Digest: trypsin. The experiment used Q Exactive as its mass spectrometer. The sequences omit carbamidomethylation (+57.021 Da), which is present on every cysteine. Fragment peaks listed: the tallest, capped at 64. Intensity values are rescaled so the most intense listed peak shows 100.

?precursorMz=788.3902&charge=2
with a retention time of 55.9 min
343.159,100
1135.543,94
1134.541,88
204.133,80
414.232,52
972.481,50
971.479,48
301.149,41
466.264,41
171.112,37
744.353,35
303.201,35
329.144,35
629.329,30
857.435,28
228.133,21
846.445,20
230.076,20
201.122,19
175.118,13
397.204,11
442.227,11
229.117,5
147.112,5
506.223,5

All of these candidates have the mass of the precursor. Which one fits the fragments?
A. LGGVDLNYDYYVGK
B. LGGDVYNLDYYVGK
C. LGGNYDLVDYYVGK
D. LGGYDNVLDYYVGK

B, that is, LGGDVYNLDYYVGK.

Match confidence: high, 99%
Peaks accounted for:
147.112 y(1)
204.133 y(2)
303.201 y(3)
466.264 y(4)
629.329 y(5)
744.353 y(6)
857.435 y(7)
971.479 y(8)
1134.541 y(9)
171.112 b(2)
228.133 b(3)
343.159 b(4)
442.227 b(5)
414.232 a(5)
201.122 internal LD-CO
229.117 internal LD
230.076 internal GGD
329.144 internal GGDV
506.223 internal YNLD
972.481 y(8) isotope
1135.543 y(9) isotope